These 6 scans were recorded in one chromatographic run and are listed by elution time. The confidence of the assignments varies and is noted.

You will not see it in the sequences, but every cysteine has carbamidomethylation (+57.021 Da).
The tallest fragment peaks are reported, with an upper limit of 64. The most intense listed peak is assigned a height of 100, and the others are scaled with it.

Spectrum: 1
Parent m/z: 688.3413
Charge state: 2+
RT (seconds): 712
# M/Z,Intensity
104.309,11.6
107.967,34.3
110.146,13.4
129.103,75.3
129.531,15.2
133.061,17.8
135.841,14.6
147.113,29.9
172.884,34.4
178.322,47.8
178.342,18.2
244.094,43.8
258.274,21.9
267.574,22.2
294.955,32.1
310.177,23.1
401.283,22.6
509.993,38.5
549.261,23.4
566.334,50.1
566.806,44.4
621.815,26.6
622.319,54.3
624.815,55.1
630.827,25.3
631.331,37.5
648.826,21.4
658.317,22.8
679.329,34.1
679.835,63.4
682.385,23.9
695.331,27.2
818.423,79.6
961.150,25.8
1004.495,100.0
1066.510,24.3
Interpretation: DQKWHDKQYK
Confidence: high
Matched peaks:
* 129.103 = y1-H2O
* 147.113 = y1
* 244.094 = b2
* 310.177 = y2
* 566.334 = y4
* 566.806 = y8^2
* 621.815 = y9-H2O^2
* 622.319 = y9-NH3^2
* 630.827 = y9^2
* 631.331 = y9^2 iso1
* 679.329 = precursor-H2O^2
* 679.835 = precursor-NH3^2
* 695.331 = b5
* 818.423 = y6
* 1004.495 = y7
* 1066.510 = b8

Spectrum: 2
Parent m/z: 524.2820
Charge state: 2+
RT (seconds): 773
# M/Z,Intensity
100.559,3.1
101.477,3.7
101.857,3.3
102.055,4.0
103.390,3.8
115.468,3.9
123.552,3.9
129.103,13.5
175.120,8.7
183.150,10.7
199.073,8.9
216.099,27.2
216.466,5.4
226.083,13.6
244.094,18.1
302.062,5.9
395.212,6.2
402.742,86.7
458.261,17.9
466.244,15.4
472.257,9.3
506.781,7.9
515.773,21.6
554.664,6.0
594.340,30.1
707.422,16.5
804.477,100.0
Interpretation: NEPIKYQR
Confidence: high
Matched peaks:
* 102.055 = Imm-E
* 175.120 = y1
* 216.099 = a2
* 226.083 = b2-H2O
* 244.094 = b2
* 402.742 = y6^2
* 458.261 = y7-H2O^2
* 466.244 = y3
* 515.773 = precursor-NH3^2
* 594.340 = y4
* 707.422 = y5
* 804.477 = y6

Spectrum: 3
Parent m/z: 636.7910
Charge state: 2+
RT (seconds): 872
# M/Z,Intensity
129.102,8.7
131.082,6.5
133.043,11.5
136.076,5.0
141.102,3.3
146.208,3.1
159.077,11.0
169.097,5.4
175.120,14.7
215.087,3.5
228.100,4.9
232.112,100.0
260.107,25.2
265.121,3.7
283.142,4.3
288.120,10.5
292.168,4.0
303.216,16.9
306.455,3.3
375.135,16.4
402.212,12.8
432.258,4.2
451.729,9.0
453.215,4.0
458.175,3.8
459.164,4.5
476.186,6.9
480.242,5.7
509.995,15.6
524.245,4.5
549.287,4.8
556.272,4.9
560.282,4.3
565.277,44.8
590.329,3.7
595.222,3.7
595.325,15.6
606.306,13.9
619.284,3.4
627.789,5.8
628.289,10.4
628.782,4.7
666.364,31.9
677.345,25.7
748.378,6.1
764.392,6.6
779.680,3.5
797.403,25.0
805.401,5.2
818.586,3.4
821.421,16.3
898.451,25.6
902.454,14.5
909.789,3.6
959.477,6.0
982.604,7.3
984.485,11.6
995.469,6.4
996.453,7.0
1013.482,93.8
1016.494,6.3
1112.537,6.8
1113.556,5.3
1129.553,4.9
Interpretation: CVDTMAYEKR
Confidence: high
Matched peaks:
* 133.043 = a1
* 136.076 = Imm-Y
* 175.120 = y1
* 232.112 = a2
* 260.107 = b2
* 303.216 = y2
* 375.135 = b3
* 432.258 = y3
* 458.175 = b4-H2O
* 476.186 = b4
* 595.325 = y4
* 627.789 = precursor-H2O^2
* 628.289 = precursor-NH3^2
* 666.364 = y5
* 797.403 = y6
* 898.451 = y7
* 995.469 = y8-H2O
* 996.453 = y8-NH3
* 1013.482 = y8
* 1112.537 = y9

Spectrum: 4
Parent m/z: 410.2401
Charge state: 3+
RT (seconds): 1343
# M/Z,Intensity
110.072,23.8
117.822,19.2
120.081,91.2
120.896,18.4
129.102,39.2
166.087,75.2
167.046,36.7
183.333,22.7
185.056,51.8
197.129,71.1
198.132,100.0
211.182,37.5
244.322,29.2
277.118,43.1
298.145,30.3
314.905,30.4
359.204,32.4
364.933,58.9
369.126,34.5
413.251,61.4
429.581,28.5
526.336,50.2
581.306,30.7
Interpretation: KKM[+15.9949]PLTEPLR
Confidence: low
Matched peaks:
* 129.102 = b2^2
* 413.251 = y7^2

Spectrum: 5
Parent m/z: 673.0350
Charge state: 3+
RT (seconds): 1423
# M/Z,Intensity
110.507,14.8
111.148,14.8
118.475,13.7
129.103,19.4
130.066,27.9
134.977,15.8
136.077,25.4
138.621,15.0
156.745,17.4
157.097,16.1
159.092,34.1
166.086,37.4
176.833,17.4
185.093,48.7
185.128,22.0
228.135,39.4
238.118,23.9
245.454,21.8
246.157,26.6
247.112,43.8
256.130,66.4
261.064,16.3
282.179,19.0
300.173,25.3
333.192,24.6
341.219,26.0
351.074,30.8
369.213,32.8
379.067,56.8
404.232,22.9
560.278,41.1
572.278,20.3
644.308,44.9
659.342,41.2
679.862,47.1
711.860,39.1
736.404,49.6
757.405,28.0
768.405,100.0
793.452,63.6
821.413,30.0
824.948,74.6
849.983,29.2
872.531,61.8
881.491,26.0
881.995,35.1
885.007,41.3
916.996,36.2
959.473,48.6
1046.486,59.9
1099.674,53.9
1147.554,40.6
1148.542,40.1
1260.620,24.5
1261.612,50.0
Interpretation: SPALLLSQLLPYM[+15.9949]ENRR
Confidence: fairly high
Matched peaks:
* 136.077 = Imm-Y
* 157.097 = a2
* 185.093 = b2
* 228.135 = a3
* 238.118 = b3-H2O
* 256.130 = b3
* 341.219 = a4
* 369.213 = b4
* 659.342 = y10-H2O^2
* 679.862 = y11-CH4SO^2
* 711.860 = y11^2
* 736.404 = y12-CH4SO^2
* 768.405 = y12^2
* 793.452 = b8-NH3
* 824.948 = y13^2
* 881.491 = y14^2
* 881.995 = y14^2 iso1

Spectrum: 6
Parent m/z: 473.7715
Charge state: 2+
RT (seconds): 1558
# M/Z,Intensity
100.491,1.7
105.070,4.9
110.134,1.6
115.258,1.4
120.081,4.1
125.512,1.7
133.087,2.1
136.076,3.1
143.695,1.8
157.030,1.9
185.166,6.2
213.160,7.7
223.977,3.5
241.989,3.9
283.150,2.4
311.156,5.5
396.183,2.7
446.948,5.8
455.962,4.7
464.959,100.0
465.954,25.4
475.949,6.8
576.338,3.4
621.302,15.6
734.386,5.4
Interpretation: VLLVMDTR
Confidence: fairly high
Matched peaks:
* 185.166 = a2
* 213.160 = b2
* 311.156 = y5^2
* 621.302 = y5
* 734.386 = y6

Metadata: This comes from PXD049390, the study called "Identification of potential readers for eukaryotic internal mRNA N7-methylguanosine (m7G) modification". Source species: Homo sapiens. Recorded for this sample: strain: HepG2; material: cell lysate; extract: biotinylated RNA probe streptavidin pull-down; fraction: gel band 09. enzyme=trypsin. Acquisition instrument: Orbitrap Fusion Lumos.